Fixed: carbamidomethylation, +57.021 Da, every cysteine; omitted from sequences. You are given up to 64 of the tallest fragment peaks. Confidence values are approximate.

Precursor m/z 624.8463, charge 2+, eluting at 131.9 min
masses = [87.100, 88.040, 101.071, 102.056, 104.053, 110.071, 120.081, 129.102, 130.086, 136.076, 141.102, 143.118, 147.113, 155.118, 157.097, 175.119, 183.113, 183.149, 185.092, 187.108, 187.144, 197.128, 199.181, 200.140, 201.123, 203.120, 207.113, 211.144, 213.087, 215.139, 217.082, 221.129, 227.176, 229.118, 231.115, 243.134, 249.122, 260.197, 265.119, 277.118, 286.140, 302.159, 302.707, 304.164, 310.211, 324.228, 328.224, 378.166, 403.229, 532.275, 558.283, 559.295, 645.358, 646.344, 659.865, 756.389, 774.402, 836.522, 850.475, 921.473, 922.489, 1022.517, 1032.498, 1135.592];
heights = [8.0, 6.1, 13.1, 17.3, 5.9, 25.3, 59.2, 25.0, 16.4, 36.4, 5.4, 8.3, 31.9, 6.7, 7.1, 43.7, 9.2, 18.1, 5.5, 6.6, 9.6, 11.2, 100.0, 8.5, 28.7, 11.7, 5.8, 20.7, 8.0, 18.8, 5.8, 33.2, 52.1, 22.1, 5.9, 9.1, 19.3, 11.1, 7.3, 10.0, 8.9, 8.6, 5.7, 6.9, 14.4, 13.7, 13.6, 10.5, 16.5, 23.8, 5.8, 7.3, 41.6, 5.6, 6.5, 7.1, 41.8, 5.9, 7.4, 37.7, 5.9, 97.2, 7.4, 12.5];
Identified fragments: 175.119 = y1 +R, 304.164 = y2 +E, 403.229 = y3 +V, 532.275 = y4 +E, 645.358 = y5 +I, 774.402 = y6 +E, 921.473 = y7 +F, 1022.517 = y8 +T, 1135.592 = y9 +L, 227.176 = b2 +IL, 328.224 = b3 +T, 756.389 = y6-H2O, 559.295 = y9-H2O++, 310.211 = b3-H2O, 199.181 = a2, 187.144 = int. LT-CO, 197.128 = int. LT-H2O, 201.123 = int. EV-CO, 215.139 = int. LT, 221.129 = int. TF-CO, 229.118 = int. EV, 231.115 = int. TF-H2O, 243.134 = int. EI, 249.122 = int. TF, 277.118 = int. FE, 378.166 = int. TFE, 102.056 = imm E, 120.081 = imm F
Peptide candidates:
1) ILTFEIEVER, probability 99%
PTMs: none
Formula: C57H93N13O18
Theoretical neutral mass: 1247.6762 Da
Precursor error: +1.5 ppm
Share of listed intensity explained: 66%
Cleavages seen: 9 of 9
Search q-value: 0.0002
Measured neutral mass: 1247.678 Da

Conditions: Species in the dataset: Caenorhabditis elegans and Homo sapiens. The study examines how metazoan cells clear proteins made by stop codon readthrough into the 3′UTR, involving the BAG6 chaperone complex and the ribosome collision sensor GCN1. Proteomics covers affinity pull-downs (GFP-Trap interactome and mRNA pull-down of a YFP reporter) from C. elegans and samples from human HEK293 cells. Protease: trypsin. Fragmentation: HCD; instrument: Q Exactive HF.